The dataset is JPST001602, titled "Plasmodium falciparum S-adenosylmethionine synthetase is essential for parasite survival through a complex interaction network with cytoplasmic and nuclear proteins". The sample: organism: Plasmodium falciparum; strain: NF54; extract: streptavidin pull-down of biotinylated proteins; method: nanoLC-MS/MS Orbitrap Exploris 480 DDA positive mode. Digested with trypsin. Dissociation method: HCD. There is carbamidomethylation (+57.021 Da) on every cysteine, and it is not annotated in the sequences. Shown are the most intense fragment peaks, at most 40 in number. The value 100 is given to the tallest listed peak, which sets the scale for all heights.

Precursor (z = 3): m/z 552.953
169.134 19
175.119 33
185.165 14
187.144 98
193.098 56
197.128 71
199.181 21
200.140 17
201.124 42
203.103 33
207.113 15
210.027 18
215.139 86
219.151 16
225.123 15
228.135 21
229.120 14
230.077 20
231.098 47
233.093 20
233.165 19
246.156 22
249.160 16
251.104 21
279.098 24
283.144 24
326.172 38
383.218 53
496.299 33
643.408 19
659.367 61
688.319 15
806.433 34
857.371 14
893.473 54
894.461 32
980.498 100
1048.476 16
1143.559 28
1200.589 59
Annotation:
175.119	y(1)+
246.156	y(2)+
383.218	y(3)+
496.299	y(4)+
659.367	y(5)+
806.433	y(6)+
893.473	y(7)+
980.498	y(8)+
1143.559	y(9)+
1200.589	y(10)+
215.139	b(2)+
197.128	b(2)-H2O+
326.172	b(3)-H2O+
187.144	a(2)+
203.103	TE-CO internal
231.098	TE internal
233.093	YS-H2O internal
251.104	YS internal
First choice: ITELGYSSFYIHAR (confident, 99%)
Modified residues: none; Theoretical neutral mass: 1655.8308 Da; Share of listed intensity explained: 66%; Bonds covered: 11 of 13; Stretches of unproven order: I1-T2, E3-L4